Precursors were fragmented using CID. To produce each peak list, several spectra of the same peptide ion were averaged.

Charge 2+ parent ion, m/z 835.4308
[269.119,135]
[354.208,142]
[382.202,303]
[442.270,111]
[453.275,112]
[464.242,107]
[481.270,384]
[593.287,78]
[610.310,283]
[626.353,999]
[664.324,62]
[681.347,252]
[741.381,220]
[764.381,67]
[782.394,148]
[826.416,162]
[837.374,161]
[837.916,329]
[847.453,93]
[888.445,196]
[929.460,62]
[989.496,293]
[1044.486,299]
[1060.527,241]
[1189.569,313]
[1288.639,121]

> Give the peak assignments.
269.12,b3+
354.21,a4+
382.20,b4+
442.27,y4+
453.28,a5+
464.24,b5-NH3+
481.27,b5+
593.29,b6-NH3+
610.31,b6+
626.35,y6+
664.32,b7-NH3+
681.35,b7+
741.38,y7+
764.38,b8-H2O+
782.39,b8+
826.42,prec-H2O++
888.45,y8+
929.46,b9+
989.50,y9+
1044.49,b10+
1060.53,y10+
1189.57,y11+
1288.64,y12+

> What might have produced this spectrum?
* PGNLVEATFDPSPGLR, very high

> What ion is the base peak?
m/z 626.353 is due to y6+, that is, the last 6 residues (PSPGLR), charge 1+.

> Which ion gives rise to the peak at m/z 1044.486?
Peak m/z 1044.486 -> b10+: the first 10 residues (PGNLVEATFD), charge 1+.